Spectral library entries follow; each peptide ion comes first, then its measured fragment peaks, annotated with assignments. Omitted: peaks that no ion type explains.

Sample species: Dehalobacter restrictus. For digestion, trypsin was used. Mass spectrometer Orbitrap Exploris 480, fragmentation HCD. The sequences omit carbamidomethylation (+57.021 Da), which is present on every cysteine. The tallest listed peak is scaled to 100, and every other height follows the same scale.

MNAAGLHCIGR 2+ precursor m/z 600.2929
110.0712 30 Imm-H
112.0870 4 Imm-R-NH3
133.0430 10 Imm-C(cam)
158.0923 11 y(1)-NH3+
175.1188 14 y(1)+
186.0873 12 internal NA
218.0960 4 a(2)+
229.0642 10 b(2)-NH3+
232.1407 15 y(2)+
246.0909 62 b(2)+
257.1252 4 internal NAA
274.1229 5 internal CI
298.0969 4 internal HC
300.1012 6 b(3)-NH3+
314.1464 7 internal NAAG
317.1277 47 b(3)+
321.6606 25 y(5)++
345.2247 10 y(3)+
378.2037 4 y(6)++
388.1646 4 b(4)+
406.7130 17 y(7)++
428.1594 4 b(5)-NH3+
442.2321 19 y(8)++
477.7511 22 y(9)++
505.2546 41 y(4)+
526.2591 5 y(10)-NH3++
534.7722 18 y(10)++
540.2559 10 b(6)-H2O+
591.7817 6 precursor-NH3++
625.2883 5 y(5)-NH3+
642.3136 72 y(5)+
755.3965 18 y(6)+
795.3928 5 y(7)-NH3+
812.4188 100 y(7)+
883.4554 62 y(8)+
954.4927 56 y(9)+
1068.5355 21 y(10)+
Chance of being right: 99%

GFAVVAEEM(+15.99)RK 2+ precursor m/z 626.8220
120.0807 10 Imm-F
129.1022 100 y(1)-H2O+
147.1127 6 y(1)+
177.1023 21 a(2)+
205.0973 31 b(2)+
276.1346 59 b(3)+
347.2078 12 a(4)+
375.2029 16 b(4)+
390.1895 4 y(6)++
439.7237 10 y(7)++
450.2500 4 y(3)+
489.2572 8 y(8)++
524.7761 6 y(9)++
579.2920 5 y(4)+
644.3355 6 y(5)-CH4SO+
708.3339 10 y(5)+
715.3730 25 y(6)-CH4SO+
779.3702 33 y(6)+
814.4413 29 y(7)-CH4SO+
878.4397 31 y(7)+
913.5114 8 y(8)-CH4SO+
977.5064 7 y(8)+
984.5497 6 y(9)-CH4SO+
1048.5477 5 y(9)+
Chance of being right: 99%

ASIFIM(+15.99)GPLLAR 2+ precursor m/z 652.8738
120.0807 96 Imm-F
158.0922 11 y(1)-NH3+
159.0763 12 b(2)+
175.1189 46 y(1)+
246.1563 14 y(2)+
254.1503 62 b(3)-H2O+
272.1607 24 b(3)+
391.2338 12 a(4)+
408.1948 14 internal FIM(+15.99)
419.2286 16 b(4)+
443.7624 10 y(8)++
569.3770 25 y(5)+
626.3979 100 y(6)+
709.4349 65 y(7)-CH4SO+
773.4330 89 y(7)+
822.5184 50 y(8)-CH4SO+
886.5173 44 y(8)+
969.5874 43 y(9)-CH4SO+
1033.5861 39 y(9)+
Chance of being right: 99%

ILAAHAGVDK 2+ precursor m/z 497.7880
110.0712 11 Imm-H
129.1021 8 y(1)-H2O+
130.0862 10 y(1)-NH3+
147.1128 15 y(1)+
157.1333 5 internal LA-CO
181.1085 3 internal AH-CO
185.1285 7 internal LA
199.1805 82 a(2)+
209.1034 9 internal AH
227.1757 37 b(2)+
244.1291 3 y(2)-H2O+
245.1140 2 y(2)-NH3+
256.1660 3 internal LAA
262.1414 10 y(2)+
266.1253 1 internal HAG
280.1406 15 internal AAH
298.2128 11 b(3)+
313.6667 17 y(6)++
337.1623 3 internal AHAG
343.1612 2 internal AGVD
349.1851 13 y(7)++
351.1776 10 internal AAHA
361.2084 1 y(3)+
365.1933 5 internal HAGV
384.7035 23 y(8)++
393.2244 5 internal LAAH
418.2296 18 y(4)+
441.2455 31 y(9)++
478.3120 3 a(5)+
489.2666 37 y(5)+
506.3094 3 b(5)+
577.3442 3 b(6)+
608.3136 4 y(6)-H2O+
626.3251 37 y(6)+
634.3669 2 b(7)+
679.3506 2 y(7)-H2O+
697.3624 31 y(7)+
733.4365 1 b(8)+
750.3890 7 y(8)-H2O+
768.3992 100 y(8)+
848.4662 3 b(9)+
863.4737 2 y(9)-H2O+
881.4835 29 y(9)+
Chance of being right: 99%

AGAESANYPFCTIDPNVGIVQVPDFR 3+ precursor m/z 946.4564
120.0807 19 Imm-F
136.0756 14 Imm-Y
175.1189 18 y(1)+
184.1081 7 internal PN-CO
187.1441 6 internal TI-CO
212.1031 38 internal PN
215.1393 8 internal TI
228.1345 14 internal VQ
311.1715 15 internal PNV
322.1873 92 y(2)+
327.1302 12 internal DPN
329.1461 9 b(4)+
368.1927 10 internal PNVG
405.1591 15 internal PFC
426.1988 7 internal DPNV
481.2787 7 internal PNVGI
490.1956 12 internal CTID
506.2081 7 internal PFCT
517.2416 12 y(4)-NH3+
534.2669 67 y(4)+
584.2309 11 b(7)-NH3+
633.3354 28 y(5)+
670.8713 7 y(12)++
734.3173 47 internal PFCTID
744.3696 8 y(6)-NH3+
746.3049 8 b(8)-H2O+
747.2971 23 b(8)-NH3+
761.3933 47 y(6)+
764.3197 32 b(8)+
860.4621 76 y(7)+
973.5452 16 y(8)+
1030.5676 100 y(9)+
1129.6365 14 y(10)+
1340.7314 35 y(12)+
1455.7526 13 y(13)+
1497.6215 7 b(14)+
Chance of being right: 99%

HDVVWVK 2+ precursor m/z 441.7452
110.0712 100 Imm-H
129.1022 29 y(1)-H2O+
130.0862 33 y(1)-NH3+
147.1128 43 y(1)+
159.0917 28 Imm-W
187.1084 1 internal DV-CO
215.1026 5 internal DV
228.1710 2 y(2)-H2O+
235.0828 2 b(2)-H2O+
246.1816 12 y(2)+
253.0937 30 b(2)+
258.1604 5 internal VW-CO
286.1556 5 internal VW
314.1711 8 internal DVV
319.1581 3 b(5)++
324.1680 3 a(3)+
334.1507 6 b(3)-H2O+
352.1617 23 b(3)+
385.2237 5 internal VVW
423.2361 8 a(4)+
432.2611 11 y(3)+
451.2300 54 b(4)+
500.2500 7 internal DVVW
531.3273 3 y(4)+
609.3145 13 a(5)+
619.3010 2 b(5)-H2O+
637.3090 29 b(5)+
708.3852 2 a(6)+
736.3806 6 b(6)+
745.4232 14 y(6)+
Chance of being right: 99%